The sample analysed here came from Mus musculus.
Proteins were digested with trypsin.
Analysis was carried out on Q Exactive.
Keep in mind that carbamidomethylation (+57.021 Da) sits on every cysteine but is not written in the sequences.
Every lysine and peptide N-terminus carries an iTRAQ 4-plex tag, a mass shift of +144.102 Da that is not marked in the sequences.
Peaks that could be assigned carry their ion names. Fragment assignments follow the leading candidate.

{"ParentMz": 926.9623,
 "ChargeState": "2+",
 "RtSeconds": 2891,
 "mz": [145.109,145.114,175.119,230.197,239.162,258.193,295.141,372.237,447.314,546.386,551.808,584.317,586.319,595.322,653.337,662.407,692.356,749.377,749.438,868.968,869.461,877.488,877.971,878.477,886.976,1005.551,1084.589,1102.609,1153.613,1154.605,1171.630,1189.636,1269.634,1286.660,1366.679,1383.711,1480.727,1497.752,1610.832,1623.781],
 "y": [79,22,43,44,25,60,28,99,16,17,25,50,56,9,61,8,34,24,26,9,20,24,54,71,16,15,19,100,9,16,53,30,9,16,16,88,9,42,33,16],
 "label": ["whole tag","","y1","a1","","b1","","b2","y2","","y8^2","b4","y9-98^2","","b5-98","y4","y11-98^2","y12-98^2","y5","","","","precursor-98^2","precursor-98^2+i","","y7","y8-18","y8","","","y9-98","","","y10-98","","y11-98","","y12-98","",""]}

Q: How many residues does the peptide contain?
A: 13 residues in total.

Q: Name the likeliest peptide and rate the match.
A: LNPDS(+79.97)PQQSSQKR (very strong, 99%)

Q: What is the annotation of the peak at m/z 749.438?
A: The ion y5 gives the peak at m/z 749.438; it corresponds to the last 5 residues (SSQKR), charge 1+.

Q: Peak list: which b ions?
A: b1, b2 and b4.

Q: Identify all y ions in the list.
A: y1, y2, y4, y5, y7 and y8.